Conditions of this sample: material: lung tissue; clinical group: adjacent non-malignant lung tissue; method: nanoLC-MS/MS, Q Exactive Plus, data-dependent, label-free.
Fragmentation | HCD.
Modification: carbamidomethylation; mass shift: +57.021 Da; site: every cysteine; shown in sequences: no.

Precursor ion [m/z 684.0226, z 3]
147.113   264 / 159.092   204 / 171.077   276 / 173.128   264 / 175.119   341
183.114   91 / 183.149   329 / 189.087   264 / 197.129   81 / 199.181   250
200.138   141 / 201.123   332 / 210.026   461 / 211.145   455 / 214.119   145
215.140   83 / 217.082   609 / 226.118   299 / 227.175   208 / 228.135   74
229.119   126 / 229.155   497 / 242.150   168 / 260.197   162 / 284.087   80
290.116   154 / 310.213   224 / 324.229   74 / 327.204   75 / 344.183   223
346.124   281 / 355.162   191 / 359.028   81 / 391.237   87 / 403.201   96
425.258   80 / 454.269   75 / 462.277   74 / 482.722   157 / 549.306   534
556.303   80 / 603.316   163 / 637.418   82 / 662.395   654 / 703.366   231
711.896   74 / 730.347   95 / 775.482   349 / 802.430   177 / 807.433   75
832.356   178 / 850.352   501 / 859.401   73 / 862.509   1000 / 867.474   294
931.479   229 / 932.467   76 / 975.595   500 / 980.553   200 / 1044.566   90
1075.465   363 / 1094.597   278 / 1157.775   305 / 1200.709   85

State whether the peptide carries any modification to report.
No, there is none to report.

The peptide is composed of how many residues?
It contains 18 residues.

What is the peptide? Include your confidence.
TDEFKNDPQLSLISAMIK
Estimated confidence: almost certain

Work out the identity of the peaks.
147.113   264 y_1 / 159.092   204 unassigned / 171.077   276 unassigned / 173.128   264 int LS-CO / 175.119   341 unassigned
183.114   91 int LS-H2O / 183.149   329 unassigned / 189.087   264 a_2 / 197.129   81 unassigned / 199.181   250 int LI-CO
200.138   141 unassigned / 201.123   332 int LS / 210.026   461 unassigned / 211.145   455 unassigned / 214.119   145 unassigned
215.140   83 unassigned / 217.082   609 b_2 / 226.118   299 int PQ / 227.175   208 int LI / 228.135   74 unassigned
229.119   126 unassigned / 229.155   497 unassigned / 242.150   168 int QL / 260.197   162 y_2 / 284.087   80 unassigned
290.116   154 int SAM / 310.213   224 unassigned / 324.229   74 unassigned / 327.204   75 unassigned / 344.183   223 unassigned
346.124   281 b_3 / 355.162   191 unassigned / 359.028   81 unassigned / 391.237   87 y_3 / 403.201   96 int ISAM
425.258   80 unassigned / 454.269   75 unassigned / 462.277   74 y_4 / 482.722   157 unassigned / 549.306   534 y_5
556.303   80 unassigned / 603.316   163 unassigned / 637.418   82 unassigned / 662.395   654 y_6 / 703.366   231 unassigned
711.896   74 unassigned / 730.347   95 unassigned / 775.482   349 y_7 / 802.430   177 unassigned / 807.433   75 unassigned
832.356   178 b_7-H2O / 850.352   501 b_7 / 859.401   73 unassigned / 862.509   1000 y_8 / 867.474   294 unassigned
931.479   229 unassigned / 932.467   76 unassigned / 975.595   500 y_9 / 980.553   200 unassigned / 1044.566   90 unassigned
1075.465   363 b_9 / 1094.597   278 unassigned / 1157.775   305 unassigned / 1200.709   85 y_11